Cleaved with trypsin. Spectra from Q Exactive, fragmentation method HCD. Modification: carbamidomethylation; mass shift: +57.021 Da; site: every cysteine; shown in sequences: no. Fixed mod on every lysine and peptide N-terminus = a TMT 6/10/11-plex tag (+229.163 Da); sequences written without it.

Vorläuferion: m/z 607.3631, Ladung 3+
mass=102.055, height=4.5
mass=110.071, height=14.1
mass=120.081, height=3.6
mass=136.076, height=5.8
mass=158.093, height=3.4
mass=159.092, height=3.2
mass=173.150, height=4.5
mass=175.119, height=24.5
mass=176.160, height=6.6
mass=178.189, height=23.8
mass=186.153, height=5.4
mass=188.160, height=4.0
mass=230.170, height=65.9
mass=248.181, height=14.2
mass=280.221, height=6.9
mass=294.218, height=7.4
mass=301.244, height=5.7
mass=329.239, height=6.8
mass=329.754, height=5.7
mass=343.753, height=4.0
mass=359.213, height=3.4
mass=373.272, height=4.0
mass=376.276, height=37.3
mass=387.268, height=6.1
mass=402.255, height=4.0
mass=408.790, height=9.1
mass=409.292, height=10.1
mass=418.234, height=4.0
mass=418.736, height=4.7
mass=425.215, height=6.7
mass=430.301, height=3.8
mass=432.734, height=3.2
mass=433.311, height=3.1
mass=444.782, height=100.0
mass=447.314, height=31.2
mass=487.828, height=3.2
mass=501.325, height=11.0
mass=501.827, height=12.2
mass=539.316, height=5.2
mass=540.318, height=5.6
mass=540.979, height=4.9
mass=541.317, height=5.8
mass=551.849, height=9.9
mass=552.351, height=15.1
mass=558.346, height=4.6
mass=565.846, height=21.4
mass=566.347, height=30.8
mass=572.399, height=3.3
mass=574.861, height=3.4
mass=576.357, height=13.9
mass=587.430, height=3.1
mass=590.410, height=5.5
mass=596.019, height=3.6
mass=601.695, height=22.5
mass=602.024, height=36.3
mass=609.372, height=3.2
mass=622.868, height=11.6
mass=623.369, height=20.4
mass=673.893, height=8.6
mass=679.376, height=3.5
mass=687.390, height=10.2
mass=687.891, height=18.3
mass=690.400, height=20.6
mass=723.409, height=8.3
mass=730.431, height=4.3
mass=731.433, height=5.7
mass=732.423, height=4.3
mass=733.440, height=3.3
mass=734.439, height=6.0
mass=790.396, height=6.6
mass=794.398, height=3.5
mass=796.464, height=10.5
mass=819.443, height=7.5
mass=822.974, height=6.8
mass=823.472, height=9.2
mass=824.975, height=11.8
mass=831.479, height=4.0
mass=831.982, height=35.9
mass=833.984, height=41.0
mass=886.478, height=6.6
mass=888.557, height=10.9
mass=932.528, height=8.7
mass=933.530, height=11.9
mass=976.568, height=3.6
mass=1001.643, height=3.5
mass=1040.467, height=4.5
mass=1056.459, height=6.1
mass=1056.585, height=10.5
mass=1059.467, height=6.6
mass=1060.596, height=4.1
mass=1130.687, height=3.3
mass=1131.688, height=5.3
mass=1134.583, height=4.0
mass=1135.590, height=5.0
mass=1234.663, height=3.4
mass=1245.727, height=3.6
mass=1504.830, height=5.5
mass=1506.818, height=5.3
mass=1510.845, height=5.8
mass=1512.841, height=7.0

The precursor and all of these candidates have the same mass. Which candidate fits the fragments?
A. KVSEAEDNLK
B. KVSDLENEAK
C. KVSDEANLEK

It's B: KVSDLENEAK. The b and y ions that match come to 6 for A, 19 for B and 9 for C.

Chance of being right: 99%
Interpreted peaks: 376.276 is y1, 447.314 is y2, 576.357 is y3, 690.400 is y4, 819.443 is y5, 932.528 is y6, 1134.583 is y8, 587.430 is b1, 294.218 is b1++, 343.753 is b2++, 387.268 is b3++, 888.557 is b4, 444.782 is b4++, 1001.643 is b5, 501.325 is b5++, 1130.687 is b6, 565.846 is b6++, 622.868 is b7++, 687.390 is b8++, 558.346 is y3-H2O, 601.695 is precursor-NH3+++, 102.055 is Imm-E, 230.170 is intact tag, 501.827 is b5++ isotope, 602.024 is precursor-NH3+++ isotope, 1135.590 is y8 isotope